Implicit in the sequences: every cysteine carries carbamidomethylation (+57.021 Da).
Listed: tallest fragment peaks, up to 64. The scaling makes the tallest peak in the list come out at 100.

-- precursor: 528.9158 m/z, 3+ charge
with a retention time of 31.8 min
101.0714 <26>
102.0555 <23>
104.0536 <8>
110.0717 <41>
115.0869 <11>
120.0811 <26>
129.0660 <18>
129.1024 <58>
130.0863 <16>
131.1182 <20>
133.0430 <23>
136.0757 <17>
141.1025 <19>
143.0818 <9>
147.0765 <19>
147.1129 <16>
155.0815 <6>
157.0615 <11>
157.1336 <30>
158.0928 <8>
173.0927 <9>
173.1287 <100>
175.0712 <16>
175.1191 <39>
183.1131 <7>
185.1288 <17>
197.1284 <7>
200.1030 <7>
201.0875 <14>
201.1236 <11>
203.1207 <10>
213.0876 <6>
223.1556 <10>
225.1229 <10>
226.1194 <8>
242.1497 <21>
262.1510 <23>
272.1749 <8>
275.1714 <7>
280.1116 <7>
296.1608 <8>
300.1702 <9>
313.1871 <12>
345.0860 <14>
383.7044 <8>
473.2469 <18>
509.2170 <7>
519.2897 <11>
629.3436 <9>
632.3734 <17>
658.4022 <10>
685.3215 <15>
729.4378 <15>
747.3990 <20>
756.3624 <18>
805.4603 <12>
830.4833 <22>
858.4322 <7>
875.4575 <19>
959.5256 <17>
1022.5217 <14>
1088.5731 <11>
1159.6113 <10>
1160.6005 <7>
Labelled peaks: 175.1191 -> y1+ +R | 262.1510 -> y2+ +S | 519.2897 -> y4+ +KE | 632.3734 -> y5+ +L | 747.3990 -> y6+ +D | 875.4575 -> y7+ +Q | 1022.5217 -> y8+ +F | 201.1236 -> b2+ +TV | 158.0928 -> y1-NH3+ | 858.4322 -> y7-NH3+ | 183.1131 -> b2-H2O+ | 173.1287 -> a2+ | 101.0714 -> Q immonium | 102.0555 -> E immonium | 120.0811 -> F immonium | 133.0430 -> C(cam) immonium
Proposed peptide: TVDSCFQDLKESR
Confidence: 99%
Other contenders: nothing close
Elemental formula: C65H105N19O25S
Precursor mass error: +0.4 ppm

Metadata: Organism: Homo sapiens. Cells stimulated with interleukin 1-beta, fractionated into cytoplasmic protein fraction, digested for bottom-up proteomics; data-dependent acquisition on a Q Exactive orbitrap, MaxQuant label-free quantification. The sample: material: primary fibroblasts; treatment: interleukin 1-beta; extract: cytoplasmic fraction; method: Q Exactive, data-dependent, label-free. The protease here was trypsin. Fragmentation was carried out by HCD.